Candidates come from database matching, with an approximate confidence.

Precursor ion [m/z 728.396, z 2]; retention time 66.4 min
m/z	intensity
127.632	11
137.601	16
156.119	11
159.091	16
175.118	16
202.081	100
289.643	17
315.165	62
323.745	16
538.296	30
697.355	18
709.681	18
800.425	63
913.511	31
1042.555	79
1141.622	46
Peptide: SNIVELYVSYLR (0.99)
Mods: none; Molecular formula: C67H106N16O20; Calculated monoisotopic mass: 1454.7769 Da; Matched intensity: 77%; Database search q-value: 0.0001; Residues the ladder does not order: S1-N2, Y7-V8, S9-L11
Assignments:
- y(1), 175.118
- b(2), 202.081
- b(3), 315.165
- y(4), 538.296
- y(6), 800.425
- y(7), 913.511
- y(8), 1042.555
- y(9), 1141.622

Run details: The sample under study is from Mycolicibacterium smegmatis. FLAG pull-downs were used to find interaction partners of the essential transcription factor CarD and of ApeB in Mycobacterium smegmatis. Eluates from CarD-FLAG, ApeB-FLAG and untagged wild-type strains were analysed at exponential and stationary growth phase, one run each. Experimental condition: material: cells; genotype: ApeB-FLAG; treatment: anhydrotetracycline induction; dose: 10 ng/mL anhydrotetracycline; time: stationary phase (24 h); medium: Middlebrook 7H9 with 0.2% glycerol and 0.05% Tween 80; extract: anti-FLAG immunoprecipitation eluate. Proteolytic enzyme: trypsin. The instrument in this experiment was Orbitrap Fusion Lumos; ions were fragmented by HCD.